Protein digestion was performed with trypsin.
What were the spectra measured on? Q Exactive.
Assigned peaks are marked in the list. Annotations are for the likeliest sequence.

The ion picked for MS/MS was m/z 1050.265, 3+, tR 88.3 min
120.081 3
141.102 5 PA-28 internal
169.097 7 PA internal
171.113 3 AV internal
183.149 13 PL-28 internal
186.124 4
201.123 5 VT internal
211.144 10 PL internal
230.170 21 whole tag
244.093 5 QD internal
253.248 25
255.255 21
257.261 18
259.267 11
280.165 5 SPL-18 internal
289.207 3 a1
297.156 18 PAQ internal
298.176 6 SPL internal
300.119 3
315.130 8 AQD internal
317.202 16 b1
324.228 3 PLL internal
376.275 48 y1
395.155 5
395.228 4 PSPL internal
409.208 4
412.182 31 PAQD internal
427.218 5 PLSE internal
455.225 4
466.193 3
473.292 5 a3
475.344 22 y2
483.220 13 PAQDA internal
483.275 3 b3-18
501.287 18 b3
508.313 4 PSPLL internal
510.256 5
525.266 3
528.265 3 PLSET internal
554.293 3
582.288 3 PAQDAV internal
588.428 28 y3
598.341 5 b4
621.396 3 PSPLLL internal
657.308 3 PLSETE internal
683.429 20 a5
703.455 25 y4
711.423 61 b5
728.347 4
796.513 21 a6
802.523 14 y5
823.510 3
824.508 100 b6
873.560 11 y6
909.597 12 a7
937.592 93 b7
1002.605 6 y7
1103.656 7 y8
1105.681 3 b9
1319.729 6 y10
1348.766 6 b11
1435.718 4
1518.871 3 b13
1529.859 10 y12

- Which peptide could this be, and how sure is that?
  [TMT6plex]-SPSPLLLPAQDAVTPLSETEAVDLVK[TMT6plex]
Estimated probability: 0.99
Other contenders: none in contention

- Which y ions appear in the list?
  y1, y2, y3, y4, y5, y6, y7, y8, y10 and y12.